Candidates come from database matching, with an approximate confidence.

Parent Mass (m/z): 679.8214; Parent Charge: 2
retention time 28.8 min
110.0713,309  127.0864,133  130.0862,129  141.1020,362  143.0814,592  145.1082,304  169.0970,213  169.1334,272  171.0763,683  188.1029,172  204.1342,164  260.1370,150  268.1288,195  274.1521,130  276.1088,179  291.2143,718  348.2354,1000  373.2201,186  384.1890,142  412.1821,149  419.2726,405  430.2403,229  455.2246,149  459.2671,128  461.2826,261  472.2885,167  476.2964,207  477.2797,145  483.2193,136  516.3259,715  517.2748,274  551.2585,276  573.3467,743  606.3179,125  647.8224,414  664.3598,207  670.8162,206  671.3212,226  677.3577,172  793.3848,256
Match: (itraq4)-ETC(cam)FAEEGK(itraq4)
Est. probability: 0.90
Formula: C52[13C]6H91N13[15N]2O20S | Mass error: -10.7 ppm | Matched intensity: 27% | Protein match: Albumin (ALB, P02768) | Organism: Homo sapiens | Order taken from the database: T2-F4
Annotation:
291.2143  y1
348.2354  y2
477.2797  y3
606.3179  y4
677.3577  y5
274.1521  b1
459.2671  y3-H2O
670.8162  p-H2O++
671.3212  p-NH3++
145.1082  intact tag

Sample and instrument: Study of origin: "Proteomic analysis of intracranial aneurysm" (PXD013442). Sample: Homo sapiens. Sample conditions: material: brain vessel tissue; groups in itraq mix: control and three intracranial aneurysm subgroups (pooled). Proteins were proteolysed with trypsin. Instrument: LTQ Orbitrap, HCD.